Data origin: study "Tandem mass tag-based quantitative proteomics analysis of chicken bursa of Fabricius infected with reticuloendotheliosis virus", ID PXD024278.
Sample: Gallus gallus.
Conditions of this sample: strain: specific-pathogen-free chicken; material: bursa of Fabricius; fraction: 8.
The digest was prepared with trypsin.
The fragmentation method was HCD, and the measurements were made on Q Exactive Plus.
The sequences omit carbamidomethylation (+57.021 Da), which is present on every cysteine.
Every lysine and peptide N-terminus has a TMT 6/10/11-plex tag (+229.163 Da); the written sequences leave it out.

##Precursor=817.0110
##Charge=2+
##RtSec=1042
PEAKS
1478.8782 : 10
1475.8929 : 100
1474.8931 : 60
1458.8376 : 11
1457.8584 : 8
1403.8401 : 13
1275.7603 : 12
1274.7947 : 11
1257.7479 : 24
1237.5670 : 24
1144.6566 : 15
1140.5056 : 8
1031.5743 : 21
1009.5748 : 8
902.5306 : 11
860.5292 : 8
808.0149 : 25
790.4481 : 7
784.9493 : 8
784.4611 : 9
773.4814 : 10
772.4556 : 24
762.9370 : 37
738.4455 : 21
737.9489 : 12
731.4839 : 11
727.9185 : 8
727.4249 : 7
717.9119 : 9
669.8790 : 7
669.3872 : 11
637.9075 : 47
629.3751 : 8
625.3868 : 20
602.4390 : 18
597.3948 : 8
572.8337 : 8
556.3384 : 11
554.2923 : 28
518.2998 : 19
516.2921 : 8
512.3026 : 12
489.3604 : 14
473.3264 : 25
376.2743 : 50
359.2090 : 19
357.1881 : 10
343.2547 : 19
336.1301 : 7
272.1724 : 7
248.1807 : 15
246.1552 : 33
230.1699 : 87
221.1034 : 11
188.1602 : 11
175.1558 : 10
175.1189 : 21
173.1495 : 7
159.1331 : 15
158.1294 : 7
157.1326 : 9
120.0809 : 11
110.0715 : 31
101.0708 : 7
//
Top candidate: EGKEEILK (confidence 99%)
Modified residues: only the fixed ones | Formula: C65[13C]12H132N13[15N]3O21 | Calculated mass: 1632.0067 Da | Error: +0.5 ppm | Matched intensity: 34% | Bond coverage: 6 of 7 | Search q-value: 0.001 | Residues the ladder does not order: G2-K3
Peak assignments: {"whole tag": 230.17, "y1": 376.27, "y7++": 637.91, "p-H2O++": 808.01, "b7": 1257.75, "b5": 1031.57, "b1": 359.21, "y3": 602.44, "b6": 1144.66, "y2": 489.36, "b4": 902.53, "y4": 731.48, "y7": 1274.79, "b3": 773.48, "b6++": 572.83, "b7++": 629.38, "b5++": 516.29, "y5": 860.53}